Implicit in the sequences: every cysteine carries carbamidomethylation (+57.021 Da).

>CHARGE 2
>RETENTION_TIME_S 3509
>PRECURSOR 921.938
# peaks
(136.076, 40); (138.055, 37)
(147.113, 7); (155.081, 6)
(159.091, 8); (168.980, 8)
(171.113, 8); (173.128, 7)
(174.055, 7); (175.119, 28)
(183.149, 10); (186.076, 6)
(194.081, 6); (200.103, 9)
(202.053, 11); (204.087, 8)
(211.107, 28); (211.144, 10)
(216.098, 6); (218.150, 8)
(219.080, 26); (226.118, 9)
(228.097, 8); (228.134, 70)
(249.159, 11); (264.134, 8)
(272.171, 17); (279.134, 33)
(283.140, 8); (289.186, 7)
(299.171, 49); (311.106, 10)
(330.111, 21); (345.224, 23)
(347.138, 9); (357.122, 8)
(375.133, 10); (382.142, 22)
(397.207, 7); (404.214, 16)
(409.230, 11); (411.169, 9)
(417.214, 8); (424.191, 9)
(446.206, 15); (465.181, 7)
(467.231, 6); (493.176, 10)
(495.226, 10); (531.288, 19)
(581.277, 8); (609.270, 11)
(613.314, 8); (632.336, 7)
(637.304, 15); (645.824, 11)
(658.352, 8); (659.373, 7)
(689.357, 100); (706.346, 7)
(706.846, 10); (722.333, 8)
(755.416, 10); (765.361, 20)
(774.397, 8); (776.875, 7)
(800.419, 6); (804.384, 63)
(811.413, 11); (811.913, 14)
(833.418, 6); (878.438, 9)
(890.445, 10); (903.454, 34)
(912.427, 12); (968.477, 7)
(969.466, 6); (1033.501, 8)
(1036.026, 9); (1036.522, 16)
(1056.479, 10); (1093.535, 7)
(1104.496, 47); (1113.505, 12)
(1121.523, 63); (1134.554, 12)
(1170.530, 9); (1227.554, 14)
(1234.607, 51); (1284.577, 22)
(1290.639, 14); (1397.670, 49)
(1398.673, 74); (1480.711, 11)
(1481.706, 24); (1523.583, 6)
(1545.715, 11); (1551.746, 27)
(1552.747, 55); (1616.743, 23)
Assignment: VQAM(ox)YIW(diox)VDGTGEGLR
How sure: 0.90
Modified residues: oxidation on M4 and dioxidation on W7 | Elemental formula: C80H123N21O27S | Calculated mass: 1841.8618 Da | Intensity explained: 54% | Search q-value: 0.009 | Protein: Glutamine synthetase (Glul, P15105) | Organism: Mus musculus
Identified fragments:
  689.357 y7+
  1398.673 y12+ isotope
  228.134 b2+
  1121.523 y10+
  804.384 y8+
  1234.607 y11+
  299.171 b3+
  1397.670 y12+
  1104.496 y10-NH3+
  136.076 imm Y
  903.454 y9+
  175.119 y1+
  211.107 b2-NH3+
  1551.746 y14-CH4SO+
  219.080 internal AM(ox)
  345.224 y3+
  382.142 internal AM(ox)Y
  531.288 y5+
  446.206 b4+
  609.270 b5+
  1480.711 y13-CH4SO+
  311.106 internal M(ox)Y
  495.226 internal YIW(diox)
  424.191 internal M(ox)YI
  200.103 internal QA
  347.138 internal QAM(ox)
  658.352 b6-CH4SO+
  581.277 a5+
  171.113 internal GL
  159.091 imm W
  632.336 y6+
  216.098 internal GTG

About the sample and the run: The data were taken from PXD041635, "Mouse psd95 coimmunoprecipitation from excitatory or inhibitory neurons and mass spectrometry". This sample is of Mus musculus origin. Recorded for this sample: genotype: PSD95-GFP knock-in, Cre in CaMKII excitatory neurons; neuron type: excitatory; extract: GFP nanobody pull-down of PSD95 complexes. The protease here was trypsin. Instrument and fragmentation method: LTQ, HCD.